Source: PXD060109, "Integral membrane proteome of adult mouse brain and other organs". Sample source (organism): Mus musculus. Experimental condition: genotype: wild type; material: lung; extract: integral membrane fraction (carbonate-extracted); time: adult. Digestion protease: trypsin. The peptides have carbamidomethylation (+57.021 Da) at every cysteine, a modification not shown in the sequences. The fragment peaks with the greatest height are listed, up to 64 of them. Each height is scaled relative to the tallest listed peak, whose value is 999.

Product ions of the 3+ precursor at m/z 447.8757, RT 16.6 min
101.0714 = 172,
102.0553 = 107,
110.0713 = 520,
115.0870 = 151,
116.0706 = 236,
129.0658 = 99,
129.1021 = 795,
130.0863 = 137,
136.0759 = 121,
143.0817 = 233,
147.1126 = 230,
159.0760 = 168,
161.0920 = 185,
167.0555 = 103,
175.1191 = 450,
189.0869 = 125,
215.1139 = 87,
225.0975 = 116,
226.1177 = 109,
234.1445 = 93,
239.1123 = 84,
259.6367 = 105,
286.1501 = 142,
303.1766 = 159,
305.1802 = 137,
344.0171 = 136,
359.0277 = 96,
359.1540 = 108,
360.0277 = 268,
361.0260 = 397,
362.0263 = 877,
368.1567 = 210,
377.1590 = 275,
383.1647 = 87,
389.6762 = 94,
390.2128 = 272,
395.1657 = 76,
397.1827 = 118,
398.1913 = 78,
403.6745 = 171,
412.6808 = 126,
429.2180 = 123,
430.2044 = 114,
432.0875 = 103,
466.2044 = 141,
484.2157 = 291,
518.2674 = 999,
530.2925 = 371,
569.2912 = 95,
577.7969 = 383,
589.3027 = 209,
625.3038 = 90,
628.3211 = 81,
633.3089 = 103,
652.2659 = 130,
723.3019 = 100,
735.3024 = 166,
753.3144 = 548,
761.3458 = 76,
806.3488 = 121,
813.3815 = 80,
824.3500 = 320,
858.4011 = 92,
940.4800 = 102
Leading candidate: TGTHSPGDAAGSQR
Certainty: confident, 99%
Molecular formula: C52H84N20O22; Calculated monoisotopic mass: 1340.6069 Da; Matched intensity: 53%; Cleavages seen: 9 of 13; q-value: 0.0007; From protein: Cytochrome c oxidase subunit 4 isoform 2, mitochondrial (Cox4i2, Q91W29); Protein positions: 20-33; Observed mass: 1340.605 Da; Peptide ends: one end was not made by the enzyme; Residues the ladder does not order: T1-G2, T3-H4, G7-D8, A10-G11
Fragment matches: 101.0714: immonium Q | 110.0713: immonium H | 115.0870: internal AA-CO | 129.0658: internal AG | 143.0817: internal AA | 159.0760: b2 | 175.1191: y1 | 215.1139: y4-H2O 2+ | 225.0975: internal HS | 239.1123: internal TH | 259.6367: y5 2+ | 286.1501: y2-NH3 | 303.1766: y2 | 368.1567: b8-H2O 2+ | 377.1590: b8 2+ | 383.1647: internal GTHS | 390.2128: y3 | 397.1827: b4 | 403.6745: b9-H2O 2+ | 412.6808: b9 2+ | 429.2180: y4-H2O | 430.2044: y4-NH3 | 466.2044: b5-H2O | 484.2157: b5 | 518.2674: y5 | 589.3027: y6 | 735.3024: b8-H2O | 753.3144: b8 | 761.3458: y8 | 806.3488: b9-H2O | 824.3500: b9 | 858.4011: y9